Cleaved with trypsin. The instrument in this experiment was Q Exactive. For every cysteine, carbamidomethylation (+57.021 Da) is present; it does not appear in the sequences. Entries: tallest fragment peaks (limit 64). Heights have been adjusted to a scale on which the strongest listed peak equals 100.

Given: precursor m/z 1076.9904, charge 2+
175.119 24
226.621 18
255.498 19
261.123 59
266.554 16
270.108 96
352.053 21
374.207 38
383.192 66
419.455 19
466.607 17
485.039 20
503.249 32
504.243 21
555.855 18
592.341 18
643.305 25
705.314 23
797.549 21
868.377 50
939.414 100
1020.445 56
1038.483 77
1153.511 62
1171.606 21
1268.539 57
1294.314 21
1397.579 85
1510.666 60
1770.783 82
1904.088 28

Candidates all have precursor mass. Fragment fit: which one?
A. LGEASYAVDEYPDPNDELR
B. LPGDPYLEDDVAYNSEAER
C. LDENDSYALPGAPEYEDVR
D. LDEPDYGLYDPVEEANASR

Candidate B: LPGDPYLEDDVAYNSEAER. Counting the matched b and y ions gives 2 for A, 14 for B, 2 for C and 2 for D.

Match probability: 0.99
Fragment annotation: [(175.119, "y1"), (261.123, "internal PY"), (270.108, "internal PGD"), (374.207, "internal PYL"), (383.192, "b4"), (503.249, "internal PYLE"), (504.243, "y4"), (643.305, "b6"), (705.314, "y6"), (868.377, "y7"), (939.414, "y8"), (1020.445, "y18²⁺"), (1038.483, "y9"), (1153.511, "y10"), (1268.539, "y11"), (1397.579, "y12"), (1510.666, "y13"), (1770.783, "y15")]